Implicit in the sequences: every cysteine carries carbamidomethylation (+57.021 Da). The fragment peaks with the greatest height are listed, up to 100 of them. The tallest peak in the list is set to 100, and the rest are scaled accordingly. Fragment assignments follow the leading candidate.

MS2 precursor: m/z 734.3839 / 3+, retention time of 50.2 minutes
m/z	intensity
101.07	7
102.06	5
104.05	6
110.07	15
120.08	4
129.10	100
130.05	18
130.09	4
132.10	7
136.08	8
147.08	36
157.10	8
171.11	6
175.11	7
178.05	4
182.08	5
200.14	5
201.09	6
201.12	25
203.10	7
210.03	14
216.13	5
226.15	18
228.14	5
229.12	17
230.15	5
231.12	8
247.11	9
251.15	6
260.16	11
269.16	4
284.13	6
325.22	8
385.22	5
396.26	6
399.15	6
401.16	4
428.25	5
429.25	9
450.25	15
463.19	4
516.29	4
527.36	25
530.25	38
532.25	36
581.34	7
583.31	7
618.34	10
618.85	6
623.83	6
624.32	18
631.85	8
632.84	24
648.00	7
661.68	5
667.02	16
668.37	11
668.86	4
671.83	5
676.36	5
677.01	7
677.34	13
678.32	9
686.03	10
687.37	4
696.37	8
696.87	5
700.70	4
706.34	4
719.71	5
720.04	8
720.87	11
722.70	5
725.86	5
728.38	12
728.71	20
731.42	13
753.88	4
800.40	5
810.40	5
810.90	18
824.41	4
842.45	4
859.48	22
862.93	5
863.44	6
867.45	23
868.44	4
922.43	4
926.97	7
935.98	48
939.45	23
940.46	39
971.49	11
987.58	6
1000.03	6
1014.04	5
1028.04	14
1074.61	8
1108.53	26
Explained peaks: y1 +Q 147.08 | y2 +L 260.16 | y5 +RAM 618.34 | y6 +I 731.42 | y7 +Q 859.48 | y8 +K 987.58 | y9 +S 1074.61 | y11++ +ST 631.85 | y12++ +E 696.37 | y13++ +D 753.88 | y14++ +N 810.90 | y15++ +L 867.45 | y16++ +H 935.98 | y16+++ 624.32 | y17++ +K 1000.03 | y17+++ 667.02 | y18+++ +T 700.70 | b2 +TT 203.10 | b5 +KHL 581.34 | b7 +ND 810.40 | b8 +E 939.45 | b12++ 671.83 | b17++ 971.49 | b18++ +L 1028.04 | y1-NH3 130.05 | y7-NH3 842.45 | y12-H2O++ 687.37 | y16-H2O++ 926.97 | b3-H2O++ 157.10 | b4-H2O 450.25 | b8-NH3 922.43 | a2 175.11 | precursor-H2O+++ 728.38 | precursor-NH3+++ 728.71 | immonium Q 101.07 | immonium E 102.06 | immonium M 104.05 | immonium H 110.07
Suggested sequence: TTKHLNDESTSKQIRAMLQ (0.99)
Mods: none | Molecular formula: C91H157N29O32S | Theoretical neutral mass: 2200.1270 Da | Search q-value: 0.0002 | Protein: CYFIP-related Rac1 interactor A (CYRIA, Q9H0Q0) | Order not shown by the fragments: S9-T10, R15-M17

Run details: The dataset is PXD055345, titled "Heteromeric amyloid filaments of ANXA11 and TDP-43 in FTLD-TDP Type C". The sample is from Homo sapiens. Proteolysis was carried out with chymotrypsin. Peptides were fragmented with HCD and the spectra were recorded on Q Exactive Plus.